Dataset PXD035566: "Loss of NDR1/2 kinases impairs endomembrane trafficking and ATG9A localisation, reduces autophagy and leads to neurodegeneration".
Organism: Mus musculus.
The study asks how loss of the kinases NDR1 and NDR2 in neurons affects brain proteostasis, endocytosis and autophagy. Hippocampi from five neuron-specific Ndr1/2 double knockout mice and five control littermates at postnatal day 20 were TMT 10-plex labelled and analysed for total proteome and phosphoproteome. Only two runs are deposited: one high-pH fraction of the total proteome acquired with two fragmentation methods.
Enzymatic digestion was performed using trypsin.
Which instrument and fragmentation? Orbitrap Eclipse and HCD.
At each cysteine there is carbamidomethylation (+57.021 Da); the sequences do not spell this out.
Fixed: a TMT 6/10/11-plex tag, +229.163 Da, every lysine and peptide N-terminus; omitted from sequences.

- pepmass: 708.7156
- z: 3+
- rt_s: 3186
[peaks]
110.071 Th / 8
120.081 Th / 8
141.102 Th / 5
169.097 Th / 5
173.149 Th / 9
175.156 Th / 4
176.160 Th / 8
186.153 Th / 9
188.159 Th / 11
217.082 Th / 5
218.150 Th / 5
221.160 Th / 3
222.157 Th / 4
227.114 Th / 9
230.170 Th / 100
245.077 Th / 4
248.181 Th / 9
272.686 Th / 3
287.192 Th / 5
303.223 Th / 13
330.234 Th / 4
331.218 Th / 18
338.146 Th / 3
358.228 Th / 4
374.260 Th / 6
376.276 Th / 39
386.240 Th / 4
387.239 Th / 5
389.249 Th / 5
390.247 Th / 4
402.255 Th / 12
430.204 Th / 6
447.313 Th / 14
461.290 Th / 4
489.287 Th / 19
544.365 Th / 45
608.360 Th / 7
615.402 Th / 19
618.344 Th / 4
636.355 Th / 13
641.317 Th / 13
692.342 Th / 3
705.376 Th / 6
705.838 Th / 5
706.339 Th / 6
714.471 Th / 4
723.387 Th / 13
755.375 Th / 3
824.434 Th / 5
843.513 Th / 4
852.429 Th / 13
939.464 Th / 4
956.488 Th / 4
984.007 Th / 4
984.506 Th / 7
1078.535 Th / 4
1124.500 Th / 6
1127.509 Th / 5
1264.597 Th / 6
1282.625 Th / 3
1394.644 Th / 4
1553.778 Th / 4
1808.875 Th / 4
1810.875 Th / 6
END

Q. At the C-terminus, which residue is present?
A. K, lysine.

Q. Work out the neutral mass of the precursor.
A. 2123.125 Da = 3 × (m/z − 1.00728).

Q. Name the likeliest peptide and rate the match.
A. TASFSESRADEVAPAK [99%]

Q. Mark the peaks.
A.
ion	m/z
imm F	120.081
internal AP-CO	141.102
internal AP	169.097
internal SE	217.082
whole tag	230.170
internal DE	245.077
y_3++	272.686
a_1	303.223
b_1	331.218
a_2	374.260
y_1	376.276
b_2	402.255
internal SRAD	430.204
y_2	447.313
a_3	461.290
b_3	489.287
y_3	544.365
a_4	608.360
y_4	615.402
b_4-H2O	618.344
b_4	636.355
b_10++	641.317
b_5-H2O	705.376
b_11++	705.838
b_11++ iso1	706.339
y_5	714.471
b_5	723.387
b_12++	755.375
a_6	824.434
y_6	843.513
b_6	852.429
b_7	939.464
b_8-NH3	1078.535
b_10-NH3	1264.597

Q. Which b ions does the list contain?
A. b1, b2, b3, b4, b5, b6, b7, b10, b11 and b12.